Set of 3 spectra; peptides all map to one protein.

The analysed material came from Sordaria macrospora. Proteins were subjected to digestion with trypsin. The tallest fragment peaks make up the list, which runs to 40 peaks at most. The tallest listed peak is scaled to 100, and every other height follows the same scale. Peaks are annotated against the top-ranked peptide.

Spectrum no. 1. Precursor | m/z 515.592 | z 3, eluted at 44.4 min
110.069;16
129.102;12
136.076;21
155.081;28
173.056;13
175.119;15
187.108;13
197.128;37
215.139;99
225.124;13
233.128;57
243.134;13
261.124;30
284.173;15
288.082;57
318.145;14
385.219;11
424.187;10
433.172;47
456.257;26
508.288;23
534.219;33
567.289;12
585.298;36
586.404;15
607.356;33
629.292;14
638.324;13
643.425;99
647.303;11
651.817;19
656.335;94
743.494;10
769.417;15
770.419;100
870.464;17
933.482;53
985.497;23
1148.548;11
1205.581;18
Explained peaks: y_2 (284.173), y_3 (385.219), y_4 (456.257), y_5 (585.298), y_6 (656.335), y_7 (769.417), y_8 (870.464), y_9 (985.497), y_10 (1148.548), y_11 (1205.581), y_12++ (651.817), b_2 (243.134), y_1-H2O (129.102), y_5-H2O (567.289), y_6-H2O (638.324), b_2-H2O (225.124), a_2 (215.139), int(PGY) (318.145), int(PGYD) (433.172), int(PGYDT) (534.219), int(PGYDTI) (647.303), immonium H (110.069), immonium Y (136.076)
Match: ELPGYDTIAEATHK
Probability: 99%
Next best: none found

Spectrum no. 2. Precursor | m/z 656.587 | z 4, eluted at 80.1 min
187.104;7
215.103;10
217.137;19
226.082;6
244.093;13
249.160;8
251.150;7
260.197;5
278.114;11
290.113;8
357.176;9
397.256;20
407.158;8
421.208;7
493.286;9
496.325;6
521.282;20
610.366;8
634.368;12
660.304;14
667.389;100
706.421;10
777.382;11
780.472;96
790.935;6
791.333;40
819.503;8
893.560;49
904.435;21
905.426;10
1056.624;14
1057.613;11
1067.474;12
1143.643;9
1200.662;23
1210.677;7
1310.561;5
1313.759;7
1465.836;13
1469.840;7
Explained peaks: y_2 (260.197), y_3 (397.256), y_4 (496.325), y_5 (610.366), y_6 (667.389), y_7 (780.472), y_8 (893.560), y_9 (1056.624), y_10 (1143.643), y_11 (1200.662), y_12 (1313.759), b_6 (791.333), b_7 (904.435), b_8 (1067.474), b_10 (1310.561), a_2 (217.137), int(NE-H2O) (226.082), int(NE) (244.093), int(HL) (251.150), int(YN) (278.114), int(NEL) (357.176), int(YNE) (407.158), int(LGSY) (421.208)
Match: IMKEC(+57.02)EIYNELGSYILGNVHLK
Probability: 99%
Next best: none found

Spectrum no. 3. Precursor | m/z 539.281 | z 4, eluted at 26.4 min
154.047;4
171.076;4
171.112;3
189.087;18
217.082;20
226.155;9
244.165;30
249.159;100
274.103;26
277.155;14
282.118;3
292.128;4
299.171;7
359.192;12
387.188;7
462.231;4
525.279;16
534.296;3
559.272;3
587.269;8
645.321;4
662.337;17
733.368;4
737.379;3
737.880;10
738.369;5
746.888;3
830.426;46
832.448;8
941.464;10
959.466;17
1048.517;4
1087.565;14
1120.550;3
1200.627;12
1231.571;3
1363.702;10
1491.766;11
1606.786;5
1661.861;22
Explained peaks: y_2 (244.165), y_5 (525.279), y_6 (662.337), y_7 (733.368), y_8 (830.426), y_9 (959.466), y_10 (1087.565), y_12 (1363.702), y_13 (1491.766), y_15 (1661.861), b_2 (277.155), b_13++ (746.888), y_2-H2O (226.155), y_9-H2O (941.464), y_13-H2O++ (737.379), b_6-H2O (645.321), b_13-H2O++ (737.880), b_13-NH3++ (738.369), a_2 (249.159), int(GI) (171.112), int(SE-CO) (189.087), int(SE) (217.082), int(SEG) (274.103), int(HSG) (282.118), int(QY) (292.128), int(GIQ) (299.171), int(ISEG) (387.188), int(GIQY) (462.231), int(YLKE) (534.296), int(PAHSGH) (587.269)
Match: YISEGIQYLKEPAHSGHPK
Probability: 99%
Next best: none found

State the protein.
Uncharacterized protein (SMACR_09361, A0A8S8ZBH2).

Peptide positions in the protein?
YISEGIQYLKEPAHSGHPK (92-110), ELPGYDTIAEATHK (144-157), IMKECEIYNELGSYILGNVHLK (158-179).

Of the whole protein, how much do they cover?
Out of 191 residues, 55; that is 29%.